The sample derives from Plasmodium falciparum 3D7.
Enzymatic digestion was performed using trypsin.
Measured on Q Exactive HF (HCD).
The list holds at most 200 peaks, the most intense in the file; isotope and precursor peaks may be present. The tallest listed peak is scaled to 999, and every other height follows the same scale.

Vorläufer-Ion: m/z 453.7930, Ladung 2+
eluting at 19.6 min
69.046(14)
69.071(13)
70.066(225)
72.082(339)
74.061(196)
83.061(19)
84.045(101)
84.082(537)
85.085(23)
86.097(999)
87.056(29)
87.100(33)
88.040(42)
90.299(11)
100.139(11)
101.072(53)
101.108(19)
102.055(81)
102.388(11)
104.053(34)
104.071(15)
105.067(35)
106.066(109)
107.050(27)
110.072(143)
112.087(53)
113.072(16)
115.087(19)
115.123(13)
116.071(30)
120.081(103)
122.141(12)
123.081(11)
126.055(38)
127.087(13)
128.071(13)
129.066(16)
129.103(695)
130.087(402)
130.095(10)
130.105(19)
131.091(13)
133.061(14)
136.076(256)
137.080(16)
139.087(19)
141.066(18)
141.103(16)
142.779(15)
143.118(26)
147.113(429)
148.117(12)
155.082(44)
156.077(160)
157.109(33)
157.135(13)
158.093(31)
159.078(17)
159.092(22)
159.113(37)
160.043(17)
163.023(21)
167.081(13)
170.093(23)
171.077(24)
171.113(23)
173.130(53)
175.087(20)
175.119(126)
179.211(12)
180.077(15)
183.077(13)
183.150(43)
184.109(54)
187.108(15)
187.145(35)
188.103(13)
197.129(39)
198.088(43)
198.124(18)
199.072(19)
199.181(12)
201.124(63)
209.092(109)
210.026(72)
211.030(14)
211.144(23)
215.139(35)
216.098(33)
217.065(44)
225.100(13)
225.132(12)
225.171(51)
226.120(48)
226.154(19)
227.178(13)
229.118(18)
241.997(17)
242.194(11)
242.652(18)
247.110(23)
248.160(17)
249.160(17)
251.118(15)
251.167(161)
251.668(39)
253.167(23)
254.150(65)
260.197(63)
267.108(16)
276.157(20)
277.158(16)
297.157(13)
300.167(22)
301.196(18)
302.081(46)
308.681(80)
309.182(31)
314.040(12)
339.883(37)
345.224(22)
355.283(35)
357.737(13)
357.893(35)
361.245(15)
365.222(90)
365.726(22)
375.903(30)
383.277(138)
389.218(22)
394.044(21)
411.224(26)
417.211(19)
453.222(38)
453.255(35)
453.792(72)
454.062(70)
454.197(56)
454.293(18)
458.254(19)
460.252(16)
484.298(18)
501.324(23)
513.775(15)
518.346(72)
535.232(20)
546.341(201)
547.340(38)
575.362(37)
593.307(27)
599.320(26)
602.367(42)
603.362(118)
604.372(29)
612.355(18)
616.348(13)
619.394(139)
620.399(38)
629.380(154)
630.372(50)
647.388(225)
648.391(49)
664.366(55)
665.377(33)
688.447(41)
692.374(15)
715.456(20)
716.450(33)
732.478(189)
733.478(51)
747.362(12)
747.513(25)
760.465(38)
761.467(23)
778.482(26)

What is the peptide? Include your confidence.
RILYTLK (85%)

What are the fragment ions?
147.113 is y(1)+, 260.197 is y(2)+, 361.245 is y(3)+, 383.277 is b(3)+, 546.341 is b(4)+, 647.388 is b(5)+, 129.103 is y(1)-H2O+, 130.087 is y(1)-NH3+, 253.167 is b(2)-NH3+, 629.380 is b(5)-H2O+, 355.283 is a(3)+, 518.346 is a(4)+, 619.394 is a(5)+, 453.792 is prec++, 74.061 is imm. T, 84.082 is imm. K-NH3, 86.097 is imm. L/I, 101.108 is imm. K, 112.087 is imm. R-NH3, 136.076 is imm. Y, 85.085 is imm. K-NH3 M+1, 87.100 is imm. L/I M+1, 130.105 is y(1)-H2O+ M+1, 131.091 is y(1)-NH3+ M+1, 137.080 is imm. Y M+1, 148.117 is y(1)+ M+1, 454.293 is prec++ M+1, 547.340 is b(4)+ M+1, 620.399 is a(5)+ M+1, 648.391 is b(5)+ M+1